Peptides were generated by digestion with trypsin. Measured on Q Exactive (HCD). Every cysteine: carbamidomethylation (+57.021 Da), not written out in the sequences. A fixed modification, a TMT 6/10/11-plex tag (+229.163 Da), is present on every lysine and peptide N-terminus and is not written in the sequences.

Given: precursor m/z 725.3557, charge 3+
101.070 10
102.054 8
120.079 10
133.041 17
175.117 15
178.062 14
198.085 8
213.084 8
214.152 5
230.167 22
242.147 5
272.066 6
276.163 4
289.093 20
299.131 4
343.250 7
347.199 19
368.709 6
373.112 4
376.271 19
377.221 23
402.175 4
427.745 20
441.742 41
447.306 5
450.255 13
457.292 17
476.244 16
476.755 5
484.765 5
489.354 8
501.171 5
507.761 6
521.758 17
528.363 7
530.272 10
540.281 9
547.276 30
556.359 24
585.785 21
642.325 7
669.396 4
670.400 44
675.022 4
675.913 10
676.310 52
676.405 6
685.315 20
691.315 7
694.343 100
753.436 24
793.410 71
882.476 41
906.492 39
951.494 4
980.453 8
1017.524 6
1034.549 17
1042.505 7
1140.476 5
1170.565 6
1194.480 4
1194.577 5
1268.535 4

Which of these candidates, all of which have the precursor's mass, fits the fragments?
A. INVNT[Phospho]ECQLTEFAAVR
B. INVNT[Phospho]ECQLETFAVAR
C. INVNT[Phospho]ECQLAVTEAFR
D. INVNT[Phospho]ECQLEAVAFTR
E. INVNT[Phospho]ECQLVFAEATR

Chosen: E (INVNT[Phospho]ECQLVFAEATR).

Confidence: high
Labelled peaks: 101.07 Q immonium, 102.05 E immonium, 120.08 F immonium, 133.04 C(cam) immonium, 175.12 y1, 214.15 internal QL-CO, 230.17 cleaved tag, 242.15 internal QL, 276.16 y2, 289.09 internal CQ, 343.25 b1, 347.20 y3, 402.18 internal CQL, 457.29 b2, 476.24 y4, 528.36 a3, 547.28 y5, 556.36 b3, 670.40 b4, 694.34 y6, 753.44 b5-H3PO4, 793.41 y7, 882.48 b6-H3PO4, 906.49 y8, 980.45 b6, 1017.52 y9-NH3, 1034.55 y9, 1042.51 b7-H3PO4, 1140.48 b7, 1170.57 b8-H3PO4, 1194.58 y10, 1268.54 b8